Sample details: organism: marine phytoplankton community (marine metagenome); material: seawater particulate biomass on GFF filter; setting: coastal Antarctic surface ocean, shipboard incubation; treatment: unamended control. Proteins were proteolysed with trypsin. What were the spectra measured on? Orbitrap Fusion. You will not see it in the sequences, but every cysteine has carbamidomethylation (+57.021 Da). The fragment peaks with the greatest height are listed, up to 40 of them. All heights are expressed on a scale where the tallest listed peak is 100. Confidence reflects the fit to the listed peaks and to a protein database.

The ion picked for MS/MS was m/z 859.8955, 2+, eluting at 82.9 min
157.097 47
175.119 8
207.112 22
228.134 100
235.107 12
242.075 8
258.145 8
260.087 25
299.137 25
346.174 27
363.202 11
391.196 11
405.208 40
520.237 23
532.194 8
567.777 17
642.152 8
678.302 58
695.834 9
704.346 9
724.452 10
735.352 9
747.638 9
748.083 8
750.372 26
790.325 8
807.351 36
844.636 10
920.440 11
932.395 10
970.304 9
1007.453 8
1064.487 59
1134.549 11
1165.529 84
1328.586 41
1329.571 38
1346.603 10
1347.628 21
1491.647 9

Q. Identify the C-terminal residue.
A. Lysine, K.

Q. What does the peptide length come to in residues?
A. The peptide is 17 residues long.

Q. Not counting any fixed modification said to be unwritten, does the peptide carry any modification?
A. No, there is none to report.

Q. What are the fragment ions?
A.
b2: 157.10
internal-AY-CO: 207.11
b3: 228.13
internal-AY: 235.11
internal-GSL: 258.15
a4: 363.20
b4: 391.20
y4: 405.21
y5: 520.24
y7: 678.30
y8-NH3: 790.33
y8: 807.35
y9: 920.44
y10: 1007.45
y11: 1064.49
y12: 1165.53
y13: 1328.59
y14: 1491.65

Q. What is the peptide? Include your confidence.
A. GVAYYTGSLEGTDGNSK - 99%